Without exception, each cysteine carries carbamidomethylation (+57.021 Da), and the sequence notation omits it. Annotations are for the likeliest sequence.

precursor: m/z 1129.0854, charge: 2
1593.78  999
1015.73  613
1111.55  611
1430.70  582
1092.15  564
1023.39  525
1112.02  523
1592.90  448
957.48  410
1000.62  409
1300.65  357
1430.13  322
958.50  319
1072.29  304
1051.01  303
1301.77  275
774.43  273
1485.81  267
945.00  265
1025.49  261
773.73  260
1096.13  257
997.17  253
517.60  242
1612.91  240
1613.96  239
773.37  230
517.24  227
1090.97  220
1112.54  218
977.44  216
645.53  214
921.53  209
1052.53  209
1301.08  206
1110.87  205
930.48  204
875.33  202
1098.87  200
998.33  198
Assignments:
517.60  y(4)+
645.53  y(5)+
773.73  y(6)+
957.48  b(8)+
958.50  b(8)+ isotope
1000.62  y(8)+
1023.39  y(17)++
1111.55  b(10)-H2O+
1300.65  y(11)+
1430.13  y(12)+
1592.90  y(13)+
1612.91  b(14)+
1613.96  b(14)+ isotope
Plausible peptides:
- IVGEEHYETAQQVKQTLQR | 99%
Modified residues: none
Precursor mass error: +2.8 ppm
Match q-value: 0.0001
Taxon: Arabidopsis thaliana
Precursor neutral mass: 2256.156 Da
Order not fixed by the main ion series: I1-V2, G3-H6, T9-Q11, Q12-V13, T16-R19

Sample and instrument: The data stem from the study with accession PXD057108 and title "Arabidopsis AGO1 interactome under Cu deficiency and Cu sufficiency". The specimen is from Arabidopsis thaliana. Conditions of this sample: strain: Col-0; material: seedlings; time: 12 days growth; extract: Strep-Tactin affinity purification of TST-AGO1 complexes. Protease for the digest: trypsin. Spectra were acquired by CID fragmentation; the instrument was Orbitrap Fusion. Low-resolution MS/MS; allow 0.5 m/z on fragment masses.